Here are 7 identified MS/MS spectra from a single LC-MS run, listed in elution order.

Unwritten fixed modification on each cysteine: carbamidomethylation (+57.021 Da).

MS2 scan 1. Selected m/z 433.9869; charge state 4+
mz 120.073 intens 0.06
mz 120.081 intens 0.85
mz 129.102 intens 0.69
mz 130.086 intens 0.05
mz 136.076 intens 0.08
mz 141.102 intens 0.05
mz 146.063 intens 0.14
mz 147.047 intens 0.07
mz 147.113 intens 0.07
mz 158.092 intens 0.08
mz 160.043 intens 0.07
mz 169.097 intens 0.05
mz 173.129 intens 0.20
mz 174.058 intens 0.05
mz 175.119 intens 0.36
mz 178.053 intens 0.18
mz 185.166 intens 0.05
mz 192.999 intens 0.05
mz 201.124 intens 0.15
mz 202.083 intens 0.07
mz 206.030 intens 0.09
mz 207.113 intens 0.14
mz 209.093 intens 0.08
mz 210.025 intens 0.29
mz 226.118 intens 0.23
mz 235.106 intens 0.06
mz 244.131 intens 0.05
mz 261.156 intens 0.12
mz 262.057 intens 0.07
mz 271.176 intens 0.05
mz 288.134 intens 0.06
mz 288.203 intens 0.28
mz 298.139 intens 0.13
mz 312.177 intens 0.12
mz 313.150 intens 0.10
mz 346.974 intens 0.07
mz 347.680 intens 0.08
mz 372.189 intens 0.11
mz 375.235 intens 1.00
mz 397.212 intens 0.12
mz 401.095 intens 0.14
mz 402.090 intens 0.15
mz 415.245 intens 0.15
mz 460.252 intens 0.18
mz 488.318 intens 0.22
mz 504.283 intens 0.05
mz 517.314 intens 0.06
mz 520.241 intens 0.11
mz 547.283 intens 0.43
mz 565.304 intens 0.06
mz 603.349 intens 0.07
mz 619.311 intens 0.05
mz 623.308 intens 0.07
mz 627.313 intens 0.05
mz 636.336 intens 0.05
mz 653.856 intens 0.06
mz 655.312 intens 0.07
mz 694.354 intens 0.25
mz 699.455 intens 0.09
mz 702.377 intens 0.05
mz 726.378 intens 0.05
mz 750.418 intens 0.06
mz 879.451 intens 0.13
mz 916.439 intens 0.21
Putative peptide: SNKPAEVKEFDISLR 99%
PTMs: none
Precursor error: +1.7 ppm
Explained intensity: 41%
Explained peaks: 120.081: imm. F, 158.092: y(1)-NH3, 175.119: y(1), 202.083: b(2), 271.176: y(2)-NH3, 288.203: y(2), 298.139: int. PAE, 313.150: b(3)-NH3, 375.235: y(3), 488.318: y(4), 504.283: y(8) 2+, 520.241: int. KEFD, 603.349: y(5), 623.308: b(11) 2+, 627.313: b(6), 653.856: y(11) 2+, 702.377: y(12) 2+, 726.378: b(7), 750.418: y(6), 879.451: y(7)

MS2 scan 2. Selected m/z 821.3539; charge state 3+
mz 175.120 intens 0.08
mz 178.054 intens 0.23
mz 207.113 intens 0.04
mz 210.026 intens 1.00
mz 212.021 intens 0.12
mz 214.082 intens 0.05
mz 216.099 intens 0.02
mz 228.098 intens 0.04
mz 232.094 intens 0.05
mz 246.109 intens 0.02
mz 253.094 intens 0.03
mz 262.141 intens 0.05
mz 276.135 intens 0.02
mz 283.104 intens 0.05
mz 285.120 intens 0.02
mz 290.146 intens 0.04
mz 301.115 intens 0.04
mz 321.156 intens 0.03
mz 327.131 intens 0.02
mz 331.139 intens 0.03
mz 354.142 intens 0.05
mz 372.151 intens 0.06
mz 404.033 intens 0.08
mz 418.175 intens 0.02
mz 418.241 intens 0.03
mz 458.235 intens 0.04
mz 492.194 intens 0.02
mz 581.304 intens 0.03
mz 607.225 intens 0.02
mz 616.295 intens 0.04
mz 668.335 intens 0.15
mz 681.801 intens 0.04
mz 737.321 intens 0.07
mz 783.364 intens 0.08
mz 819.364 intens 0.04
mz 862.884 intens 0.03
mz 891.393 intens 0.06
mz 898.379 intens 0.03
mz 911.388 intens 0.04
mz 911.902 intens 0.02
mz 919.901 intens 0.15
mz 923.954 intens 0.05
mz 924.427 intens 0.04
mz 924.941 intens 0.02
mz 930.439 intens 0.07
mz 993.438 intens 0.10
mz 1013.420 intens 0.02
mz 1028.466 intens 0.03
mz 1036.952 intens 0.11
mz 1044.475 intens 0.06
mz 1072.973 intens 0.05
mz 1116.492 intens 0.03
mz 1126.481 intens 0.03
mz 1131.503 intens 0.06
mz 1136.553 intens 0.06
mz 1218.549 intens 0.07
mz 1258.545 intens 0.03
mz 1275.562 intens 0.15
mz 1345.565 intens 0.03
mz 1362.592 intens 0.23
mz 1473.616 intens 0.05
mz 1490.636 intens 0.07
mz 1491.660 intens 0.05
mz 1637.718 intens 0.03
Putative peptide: SGSSASFGGSFQSGSSNFDSYKDR 99%
PTMs: none
Precursor error: -0.8 ppm
Explained intensity: 48%
Explained peaks: 175.120: y(1), 214.082: b(3)-H2O, 216.099: int. QS, 228.098: int. SSA-H2O, 232.094: b(3), 246.109: int. SSA, 276.135: int. FQ, 290.146: y(2), 301.115: b(4)-H2O, 372.151: b(5)-H2O, 418.241: y(3), 581.304: y(4), 668.335: y(5), 681.801: y(12) 2+, 737.321: y(13)-NH3 2+, 783.364: y(6), 819.364: y(14) 2+, 862.884: y(15) 2+, 891.393: y(16) 2+, 911.388: y(17)-NH3 2+, 919.901: y(17) 2+, 930.439: y(7), 993.438: y(18) 2+, 1036.952: y(19) 2+, 1044.475: y(8), 1131.503: y(9), 1218.549: y(10), 1258.545: y(11)-NH3, 1275.562: y(11), 1345.565: y(12)-NH3, 1362.592: y(12), 1473.616: y(13)-NH3, 1490.636: y(13), 1637.718: y(14)

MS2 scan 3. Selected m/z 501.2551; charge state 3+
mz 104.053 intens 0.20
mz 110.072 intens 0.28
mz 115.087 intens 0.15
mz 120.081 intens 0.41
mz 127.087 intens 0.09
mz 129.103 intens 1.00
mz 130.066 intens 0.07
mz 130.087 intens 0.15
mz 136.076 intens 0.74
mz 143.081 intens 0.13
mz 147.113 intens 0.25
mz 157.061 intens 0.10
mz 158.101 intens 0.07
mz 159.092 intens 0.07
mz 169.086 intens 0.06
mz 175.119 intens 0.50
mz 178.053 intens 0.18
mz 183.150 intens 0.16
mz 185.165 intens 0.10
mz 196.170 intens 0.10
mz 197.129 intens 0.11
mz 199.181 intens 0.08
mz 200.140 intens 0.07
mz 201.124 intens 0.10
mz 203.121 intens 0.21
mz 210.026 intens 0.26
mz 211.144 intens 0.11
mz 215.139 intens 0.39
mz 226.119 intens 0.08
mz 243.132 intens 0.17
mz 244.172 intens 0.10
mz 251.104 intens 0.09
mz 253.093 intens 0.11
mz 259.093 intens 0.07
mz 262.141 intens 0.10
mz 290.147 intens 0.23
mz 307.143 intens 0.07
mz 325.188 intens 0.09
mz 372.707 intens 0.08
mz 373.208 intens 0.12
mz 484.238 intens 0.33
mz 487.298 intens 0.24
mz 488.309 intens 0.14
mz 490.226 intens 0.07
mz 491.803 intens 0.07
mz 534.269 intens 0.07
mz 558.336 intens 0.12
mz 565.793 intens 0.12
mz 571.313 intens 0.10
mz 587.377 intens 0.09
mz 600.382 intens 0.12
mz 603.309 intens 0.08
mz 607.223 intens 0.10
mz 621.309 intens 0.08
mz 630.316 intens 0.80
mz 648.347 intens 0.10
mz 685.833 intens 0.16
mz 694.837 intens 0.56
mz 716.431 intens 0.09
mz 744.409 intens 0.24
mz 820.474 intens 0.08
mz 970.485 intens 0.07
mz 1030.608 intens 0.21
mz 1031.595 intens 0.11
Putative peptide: LEEEIRELAEDR 99%
PTMs: none
Precursor error: +1.0 ppm
Explained intensity: 27%
Explained peaks: 175.119: y(1), 215.139: a(2), 243.132: b(2), 290.147: y(2), 490.226: y(4), 565.793: y(9) 2+, 603.309: y(5), 621.309: y(10)-H2O 2+, 630.316: y(10) 2+, 685.833: y(11)-H2O 2+, 694.837: y(11) 2+

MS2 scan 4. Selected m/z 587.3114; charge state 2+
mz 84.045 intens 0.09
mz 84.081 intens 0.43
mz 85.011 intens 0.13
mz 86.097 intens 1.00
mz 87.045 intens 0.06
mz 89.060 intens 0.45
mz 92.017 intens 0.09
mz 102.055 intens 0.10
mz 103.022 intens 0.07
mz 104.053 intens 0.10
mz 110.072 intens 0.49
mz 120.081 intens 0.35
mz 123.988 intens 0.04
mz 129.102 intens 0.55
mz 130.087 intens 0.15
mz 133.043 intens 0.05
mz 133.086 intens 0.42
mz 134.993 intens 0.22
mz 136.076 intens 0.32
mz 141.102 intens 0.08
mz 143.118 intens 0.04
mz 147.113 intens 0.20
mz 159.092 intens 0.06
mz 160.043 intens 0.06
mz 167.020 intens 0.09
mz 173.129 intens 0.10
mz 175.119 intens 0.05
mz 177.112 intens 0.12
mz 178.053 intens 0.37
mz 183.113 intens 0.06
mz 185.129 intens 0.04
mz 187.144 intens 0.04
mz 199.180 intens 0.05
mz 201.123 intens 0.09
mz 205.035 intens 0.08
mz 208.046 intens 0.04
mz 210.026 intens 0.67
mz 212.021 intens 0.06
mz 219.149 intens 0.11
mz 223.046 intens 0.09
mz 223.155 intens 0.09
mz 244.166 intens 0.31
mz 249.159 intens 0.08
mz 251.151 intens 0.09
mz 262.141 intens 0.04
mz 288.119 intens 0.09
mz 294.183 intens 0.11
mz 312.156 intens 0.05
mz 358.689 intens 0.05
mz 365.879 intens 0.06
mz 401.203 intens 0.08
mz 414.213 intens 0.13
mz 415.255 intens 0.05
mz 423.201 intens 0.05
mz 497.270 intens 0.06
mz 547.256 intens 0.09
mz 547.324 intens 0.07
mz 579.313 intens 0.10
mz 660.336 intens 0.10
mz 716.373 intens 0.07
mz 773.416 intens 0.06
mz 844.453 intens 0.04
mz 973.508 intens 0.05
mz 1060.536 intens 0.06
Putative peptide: ISEALIGMDPK 99%
PTMs: none
Precursor error: -2.4 ppm
Explained intensity: 41%
Explained peaks: 84.045: imm. E-H2O, 84.081: imm. K-NH3, 86.097: imm. L/I, 102.055: imm. E, 104.053: imm. M, 129.102: y(1)-H2O, 130.087: y(1)-NH3, 147.113: y(1), 173.129: a(2), 183.113: b(2)-H2O, 201.123: b(2), 244.166: y(2), 288.119: int. SEA, 312.156: b(3)-H2O, 401.203: b(4), 414.213: y(8)-NH3 2+, 547.256: y(5), 660.336: y(6), 773.416: y(7), 844.453: y(8), 973.508: y(9), 1060.536: y(10)

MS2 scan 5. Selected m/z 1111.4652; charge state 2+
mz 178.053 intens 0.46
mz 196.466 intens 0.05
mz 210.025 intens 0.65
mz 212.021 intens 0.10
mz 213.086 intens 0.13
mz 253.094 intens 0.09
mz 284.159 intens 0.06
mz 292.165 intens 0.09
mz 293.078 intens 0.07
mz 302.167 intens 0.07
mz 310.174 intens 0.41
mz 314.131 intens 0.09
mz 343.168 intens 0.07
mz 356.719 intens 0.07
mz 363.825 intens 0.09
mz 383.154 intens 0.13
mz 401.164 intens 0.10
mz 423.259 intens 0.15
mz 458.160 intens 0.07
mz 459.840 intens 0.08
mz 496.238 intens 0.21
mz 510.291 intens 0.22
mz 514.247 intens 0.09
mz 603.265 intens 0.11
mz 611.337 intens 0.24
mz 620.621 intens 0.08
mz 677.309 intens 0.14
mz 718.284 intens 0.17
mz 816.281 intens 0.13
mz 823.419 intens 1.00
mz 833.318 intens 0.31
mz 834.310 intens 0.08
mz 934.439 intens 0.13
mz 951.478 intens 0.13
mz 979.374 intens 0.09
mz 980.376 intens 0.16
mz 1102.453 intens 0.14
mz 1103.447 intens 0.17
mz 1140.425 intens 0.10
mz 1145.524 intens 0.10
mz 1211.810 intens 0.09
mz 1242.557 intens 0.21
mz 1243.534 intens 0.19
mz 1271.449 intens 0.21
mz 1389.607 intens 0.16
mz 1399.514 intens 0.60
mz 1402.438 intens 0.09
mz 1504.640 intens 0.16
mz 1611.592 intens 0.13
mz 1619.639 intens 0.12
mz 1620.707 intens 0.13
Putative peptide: KTEEDDDFCMQPDTSLYK 99%
PTMs: only the fixed ones
Precursor error: -1.5 ppm
Explained intensity: 61%
Explained peaks: 213.086: int. PD, 292.165: y(2)-H2O, 310.174: y(2), 401.164: int. PDTS, 423.259: y(3), 510.291: y(4), 514.247: int. PDTSL, 603.265: b(5), 611.337: y(5), 677.309: int. PDTSLY, 718.284: b(6), 816.281: b(7)-NH3, 823.419: y(7), 833.318: b(7), 934.439: y(8)-NH3, 951.478: y(8), 980.376: b(8), 1102.453: precursor-H2O 2+, 1140.425: b(9), 1242.557: y(10), 1271.449: b(10), 1389.607: y(11), 1399.514: b(11), 1504.640: y(12), 1611.592: b(13)

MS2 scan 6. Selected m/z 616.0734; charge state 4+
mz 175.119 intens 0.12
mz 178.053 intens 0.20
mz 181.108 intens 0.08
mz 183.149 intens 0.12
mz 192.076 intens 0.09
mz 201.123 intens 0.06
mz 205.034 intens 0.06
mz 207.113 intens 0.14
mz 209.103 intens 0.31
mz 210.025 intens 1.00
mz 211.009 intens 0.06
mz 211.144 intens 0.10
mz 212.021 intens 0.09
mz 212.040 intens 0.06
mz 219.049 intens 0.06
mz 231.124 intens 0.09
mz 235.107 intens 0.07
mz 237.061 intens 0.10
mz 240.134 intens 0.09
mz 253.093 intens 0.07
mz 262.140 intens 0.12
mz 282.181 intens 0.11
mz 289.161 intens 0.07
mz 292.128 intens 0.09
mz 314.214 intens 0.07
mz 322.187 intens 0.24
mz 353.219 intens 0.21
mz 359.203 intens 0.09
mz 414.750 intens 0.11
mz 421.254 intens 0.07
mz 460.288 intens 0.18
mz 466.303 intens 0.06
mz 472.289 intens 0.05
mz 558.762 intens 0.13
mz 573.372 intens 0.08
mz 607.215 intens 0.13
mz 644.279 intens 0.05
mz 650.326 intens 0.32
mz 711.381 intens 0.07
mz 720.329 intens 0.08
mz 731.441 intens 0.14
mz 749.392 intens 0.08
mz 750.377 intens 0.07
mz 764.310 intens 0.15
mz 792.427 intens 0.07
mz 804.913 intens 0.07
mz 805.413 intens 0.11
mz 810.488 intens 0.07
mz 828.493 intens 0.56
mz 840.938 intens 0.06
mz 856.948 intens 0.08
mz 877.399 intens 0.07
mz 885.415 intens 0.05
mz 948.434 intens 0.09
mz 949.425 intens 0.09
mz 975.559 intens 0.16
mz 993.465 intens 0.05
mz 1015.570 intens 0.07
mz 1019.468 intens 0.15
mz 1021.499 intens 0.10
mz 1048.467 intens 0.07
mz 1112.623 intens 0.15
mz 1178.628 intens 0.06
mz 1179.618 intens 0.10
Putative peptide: AHLVNDVEDVEKHFPGTLTAIR 99%
PTMs: none
Precursor error: -4.7 ppm
Explained intensity: 36%
Explained peaks: 175.119: y(1), 181.108: a(2), 209.103: b(2), 322.187: b(3), 414.750: y(8) 2+, 421.254: b(4), 460.288: y(4), 573.372: y(5), 650.326: b(6), 731.441: y(7), 749.392: b(7), 792.427: y(14) 2+, 810.488: y(8)-H2O, 828.493: y(8), 856.948: y(15) 2+, 975.559: y(9), 993.465: b(9), 1112.623: y(10)

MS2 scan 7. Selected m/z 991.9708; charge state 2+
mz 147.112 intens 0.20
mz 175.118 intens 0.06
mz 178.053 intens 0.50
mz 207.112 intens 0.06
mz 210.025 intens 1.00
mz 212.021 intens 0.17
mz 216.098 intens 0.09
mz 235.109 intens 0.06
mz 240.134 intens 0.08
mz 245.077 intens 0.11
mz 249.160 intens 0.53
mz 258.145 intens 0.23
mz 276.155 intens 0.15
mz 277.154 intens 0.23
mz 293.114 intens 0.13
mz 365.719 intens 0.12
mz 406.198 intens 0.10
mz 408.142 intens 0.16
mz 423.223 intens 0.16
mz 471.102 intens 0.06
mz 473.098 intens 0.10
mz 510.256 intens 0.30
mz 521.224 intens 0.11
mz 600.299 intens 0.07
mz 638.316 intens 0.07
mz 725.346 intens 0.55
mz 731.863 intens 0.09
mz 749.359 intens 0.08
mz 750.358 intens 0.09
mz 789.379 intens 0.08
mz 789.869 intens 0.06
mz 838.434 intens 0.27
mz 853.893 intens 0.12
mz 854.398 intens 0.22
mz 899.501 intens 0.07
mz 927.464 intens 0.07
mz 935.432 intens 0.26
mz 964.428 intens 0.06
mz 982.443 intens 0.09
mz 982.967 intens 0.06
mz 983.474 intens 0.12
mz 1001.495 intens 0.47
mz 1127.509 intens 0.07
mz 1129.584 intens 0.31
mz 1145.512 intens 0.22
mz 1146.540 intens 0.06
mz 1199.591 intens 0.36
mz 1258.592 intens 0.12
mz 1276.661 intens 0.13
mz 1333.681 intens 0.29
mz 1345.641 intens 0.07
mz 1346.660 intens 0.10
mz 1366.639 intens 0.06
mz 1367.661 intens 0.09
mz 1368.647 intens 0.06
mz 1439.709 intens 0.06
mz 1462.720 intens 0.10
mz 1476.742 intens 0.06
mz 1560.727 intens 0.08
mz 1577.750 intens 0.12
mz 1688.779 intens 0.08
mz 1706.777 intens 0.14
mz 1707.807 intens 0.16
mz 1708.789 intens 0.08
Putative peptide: IYEDEGFKYISQSFEK 99%
PTMs: none
Precursor error: -2.0 ppm
Explained intensity: 67%
Explained peaks: 147.112: y(1), 207.112: int. SF-CO, 216.098: int. SQ, 235.109: int. SF, 245.077: int. ED, 249.160: a(2), 258.145: y(2)-H2O, 276.155: y(2), 277.154: b(2), 293.114: int. YE, 406.198: b(3), 408.142: int. YED, 423.223: y(3), 510.256: y(4), 521.224: b(4), 638.316: y(5), 725.346: y(6), 731.863: y(12) 2+, 789.379: y(13) 2+, 838.434: y(7), 853.893: y(14) 2+, 854.398: b(14) 2+, 935.432: y(15) 2+, 964.428: b(8)-H2O, 982.443: b(8), 982.967: precursor-H2O 2+, 983.474: precursor-H2O 2+ iso1, 1001.495: y(8), 1127.509: b(9)-H2O, 1129.584: y(9), 1145.512: b(9), 1258.592: b(10), 1276.661: y(10), 1333.681: y(11), 1345.641: b(11), 1462.720: y(12), 1560.727: b(13), 1577.750: y(13), 1688.779: y(14)-H2O, 1706.777: y(14), 1707.807: b(14)

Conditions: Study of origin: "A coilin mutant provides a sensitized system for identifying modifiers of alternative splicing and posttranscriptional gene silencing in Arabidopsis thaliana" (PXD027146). Sampled organism(s): Arabidopsis thaliana. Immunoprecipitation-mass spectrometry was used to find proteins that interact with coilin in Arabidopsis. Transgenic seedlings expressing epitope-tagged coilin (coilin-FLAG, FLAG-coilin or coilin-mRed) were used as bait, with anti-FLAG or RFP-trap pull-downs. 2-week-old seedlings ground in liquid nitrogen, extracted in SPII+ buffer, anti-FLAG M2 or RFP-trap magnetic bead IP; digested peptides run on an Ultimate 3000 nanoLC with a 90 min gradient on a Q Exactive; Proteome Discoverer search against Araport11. Experimental condition: strain: Col-0; material: seedlings; time: 2 weeks old. Cleaved with trypsin. Instrument: Q Exactive, HCD.